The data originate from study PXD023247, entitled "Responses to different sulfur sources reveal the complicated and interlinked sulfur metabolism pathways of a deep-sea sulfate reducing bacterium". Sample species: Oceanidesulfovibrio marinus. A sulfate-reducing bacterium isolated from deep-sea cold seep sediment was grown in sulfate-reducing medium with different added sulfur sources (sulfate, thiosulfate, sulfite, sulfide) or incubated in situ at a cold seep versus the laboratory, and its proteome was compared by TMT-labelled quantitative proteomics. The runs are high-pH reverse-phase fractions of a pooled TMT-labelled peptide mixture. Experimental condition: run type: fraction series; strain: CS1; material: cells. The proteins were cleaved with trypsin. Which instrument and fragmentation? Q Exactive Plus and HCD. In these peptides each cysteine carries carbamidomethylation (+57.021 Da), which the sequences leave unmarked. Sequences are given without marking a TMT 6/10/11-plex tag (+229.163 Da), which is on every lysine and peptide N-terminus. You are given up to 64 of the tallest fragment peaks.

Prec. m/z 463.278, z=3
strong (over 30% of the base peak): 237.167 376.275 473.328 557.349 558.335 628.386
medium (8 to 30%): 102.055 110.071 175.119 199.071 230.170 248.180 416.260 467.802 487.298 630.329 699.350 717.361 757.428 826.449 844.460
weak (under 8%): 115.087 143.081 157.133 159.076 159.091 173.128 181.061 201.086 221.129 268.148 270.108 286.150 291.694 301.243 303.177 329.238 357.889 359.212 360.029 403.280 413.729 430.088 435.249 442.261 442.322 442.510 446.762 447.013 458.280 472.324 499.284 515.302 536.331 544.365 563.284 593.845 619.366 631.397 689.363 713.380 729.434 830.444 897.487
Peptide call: VLDAESAPK
ID confidence: very high, 99%
Chemical formula: C56[13C]8H108N12[15N]2O19
Calculated mass: 1386.8124 Da
Cleavages seen: 8 of 8
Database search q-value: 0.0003
Protein: Molybdate ABC transporter substrate-binding protein (modA, A0A6P1ZBT7)
Protein positions: 120-128
Order not shown by the fragments: none
Labelled peaks: 102.055 -> immonium E | 159.076 -> SA internal | 201.086 -> AE internal | 230.170 -> whole tag | 237.167 -> y2^2 | 301.243 -> a1 | 329.238 -> b1 | 376.275 -> y1 | 442.322 -> b2 | 473.328 -> y2 | 544.365 -> y3 | 557.349 -> b3 | 628.386 -> b4 | 631.397 -> y4 | 729.434 -> a5 | 757.428 -> b5 | 826.449 -> b6-18 | 844.460 -> b6 | 897.487 -> b7-18